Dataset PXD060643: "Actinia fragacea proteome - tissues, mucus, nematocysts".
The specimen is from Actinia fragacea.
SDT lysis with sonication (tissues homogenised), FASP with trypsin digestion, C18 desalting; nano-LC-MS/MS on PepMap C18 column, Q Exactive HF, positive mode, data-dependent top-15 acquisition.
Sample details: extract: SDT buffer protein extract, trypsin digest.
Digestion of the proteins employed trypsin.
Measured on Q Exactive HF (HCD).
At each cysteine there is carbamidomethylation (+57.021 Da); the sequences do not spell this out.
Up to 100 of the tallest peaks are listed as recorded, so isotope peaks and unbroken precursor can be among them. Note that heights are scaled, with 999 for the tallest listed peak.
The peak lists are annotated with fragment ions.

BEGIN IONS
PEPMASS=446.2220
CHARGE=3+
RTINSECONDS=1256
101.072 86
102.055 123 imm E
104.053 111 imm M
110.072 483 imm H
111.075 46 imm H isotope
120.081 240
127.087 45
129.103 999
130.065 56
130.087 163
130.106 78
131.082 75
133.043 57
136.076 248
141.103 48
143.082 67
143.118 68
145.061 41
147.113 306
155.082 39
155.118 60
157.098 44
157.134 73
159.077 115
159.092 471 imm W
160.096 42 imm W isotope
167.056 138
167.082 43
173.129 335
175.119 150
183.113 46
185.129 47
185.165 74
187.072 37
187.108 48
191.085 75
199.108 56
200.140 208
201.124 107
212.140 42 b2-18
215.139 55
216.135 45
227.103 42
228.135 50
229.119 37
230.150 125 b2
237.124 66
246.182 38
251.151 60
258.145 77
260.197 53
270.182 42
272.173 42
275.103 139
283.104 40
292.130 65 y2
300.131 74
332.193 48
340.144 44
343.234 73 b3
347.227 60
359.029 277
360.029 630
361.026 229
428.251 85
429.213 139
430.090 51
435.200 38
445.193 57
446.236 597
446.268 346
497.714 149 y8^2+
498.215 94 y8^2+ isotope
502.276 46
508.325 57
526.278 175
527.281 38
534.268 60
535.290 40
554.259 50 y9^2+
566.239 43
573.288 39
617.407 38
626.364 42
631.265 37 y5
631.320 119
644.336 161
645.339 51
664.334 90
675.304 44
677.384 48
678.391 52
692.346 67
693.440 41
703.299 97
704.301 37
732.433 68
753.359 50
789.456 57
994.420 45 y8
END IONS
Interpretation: TKIPEHAMHWS
Match probability: 0.50
Lower-ranked matches: something else (prob. 0.50)
Observed mass: 1335.644 Da